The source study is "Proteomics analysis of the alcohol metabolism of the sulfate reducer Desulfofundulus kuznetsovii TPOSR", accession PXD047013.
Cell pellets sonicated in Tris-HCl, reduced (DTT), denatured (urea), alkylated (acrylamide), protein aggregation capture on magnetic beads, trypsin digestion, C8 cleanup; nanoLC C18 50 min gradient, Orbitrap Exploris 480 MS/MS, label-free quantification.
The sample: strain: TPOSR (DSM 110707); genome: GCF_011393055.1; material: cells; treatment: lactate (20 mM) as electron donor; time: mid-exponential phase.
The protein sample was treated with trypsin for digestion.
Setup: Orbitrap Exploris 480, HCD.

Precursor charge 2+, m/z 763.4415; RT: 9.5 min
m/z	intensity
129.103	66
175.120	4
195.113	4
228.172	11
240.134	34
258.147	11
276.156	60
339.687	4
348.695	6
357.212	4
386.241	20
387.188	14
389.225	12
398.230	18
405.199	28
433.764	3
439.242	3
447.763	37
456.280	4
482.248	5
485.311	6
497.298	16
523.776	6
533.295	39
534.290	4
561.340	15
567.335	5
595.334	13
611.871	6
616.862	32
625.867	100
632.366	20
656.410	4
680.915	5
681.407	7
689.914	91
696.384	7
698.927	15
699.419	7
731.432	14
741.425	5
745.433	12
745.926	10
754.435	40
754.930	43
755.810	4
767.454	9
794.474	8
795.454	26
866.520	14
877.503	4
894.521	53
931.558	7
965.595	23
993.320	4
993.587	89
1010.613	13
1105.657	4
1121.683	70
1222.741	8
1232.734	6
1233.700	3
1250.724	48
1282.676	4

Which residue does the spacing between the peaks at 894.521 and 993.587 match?
The separation is 99.066, consistent with valine (V) at residue mass 99.068.

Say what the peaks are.
276.156: y(2)
405.199: y(3)
533.295: y(4)
632.366: y(5)
731.432: y(6)
931.558: y(8)
482.248: b(4)
595.334: b(5)
696.384: b(6)
348.695: b(6) 2+
795.454: b(7)
398.230: b(7) 2+
894.521: b(8)
447.763: b(8) 2+
993.587: b(9)
497.298: b(9) 2+
1121.683: b(10)
561.340: b(10) 2+
1250.724: b(11)
625.867: b(11) 2+
689.914: b(12) 2+
258.147: y(2)-H2O
387.188: y(3)-H2O
357.212: y(6)-H2O 2+
339.687: b(6)-H2O 2+
389.225: b(7)-H2O 2+
1233.700: b(11)-NH3
616.862: b(11)-H2O 2+
680.915: b(12)-H2O 2+
681.407: b(12)-NH3 2+
567.335: a(5)
767.454: a(7)
866.520: a(8)
965.595: a(9)
754.435: p-H2O 2+
754.930: p-NH3 2+
228.172: internal VK
386.241: internal KEK
456.280: internal VVKE
485.311: internal VKEK

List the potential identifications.
RTSHITVVVKEKE
Conf.: firm

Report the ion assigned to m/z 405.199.
m/z 405.199 is identified as y(3), representing the last 3 residues (EKE), charge 1+.

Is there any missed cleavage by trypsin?
Missed after R1, K10 and K12; count 3.

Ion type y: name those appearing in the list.
y2, y3, y4, y5, y6 and y8.

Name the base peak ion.
Peak m/z 625.867 -> b(11) 2+: the first 11 residues (RTSHITVVVKE), charge 2+.